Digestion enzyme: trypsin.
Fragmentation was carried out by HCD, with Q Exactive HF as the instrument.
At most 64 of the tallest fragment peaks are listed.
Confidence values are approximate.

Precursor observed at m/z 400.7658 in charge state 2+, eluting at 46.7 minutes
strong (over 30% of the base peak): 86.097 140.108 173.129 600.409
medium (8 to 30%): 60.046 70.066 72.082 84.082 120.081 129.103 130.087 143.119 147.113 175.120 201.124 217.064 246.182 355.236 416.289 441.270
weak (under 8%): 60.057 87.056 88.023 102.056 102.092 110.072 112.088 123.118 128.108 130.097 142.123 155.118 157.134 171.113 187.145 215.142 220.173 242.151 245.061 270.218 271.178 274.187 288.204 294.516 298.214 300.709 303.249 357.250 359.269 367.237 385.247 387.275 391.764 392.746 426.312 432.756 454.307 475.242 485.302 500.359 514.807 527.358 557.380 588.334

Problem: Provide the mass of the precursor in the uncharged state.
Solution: 799.517 Da, the result of (m/z minus 1.00728) times 2.

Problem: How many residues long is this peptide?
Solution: It contains 7 residues.

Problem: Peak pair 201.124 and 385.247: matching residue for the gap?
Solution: The residue mass of lysine (K) with propionylation is 184.121, which matches the gap of 184.123.

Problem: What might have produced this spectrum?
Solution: SLK[+56.0262]GLVK
Confidence: good

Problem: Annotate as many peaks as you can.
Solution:
60.046  a1
72.082  imm. V
84.082  imm. K-NH3
86.097  imm. L/I
129.103  y1-H2O
130.087  y1-NH3
143.119  internal GL-CO
147.113  y1
171.113  internal GL
173.129  a2
201.124  b2
242.151  internal K[+56.0262]G
246.182  y2
270.218  internal LK[+56.0262]-CO
298.214  internal LK[+56.0262]
300.709  y5++
355.236  internal LK[+56.0262]G
357.250  y6++
359.269  y3
367.237  b3-H2O
385.247  b3
391.764  prec-H2O++
416.289  y4
454.307  internal K[+56.0262]GLV
600.409  y5

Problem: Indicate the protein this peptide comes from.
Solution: Proteasome assembly chaperone 1 (PSMG1, O95456), residues 258 to 264.

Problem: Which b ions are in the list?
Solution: b2 and b3.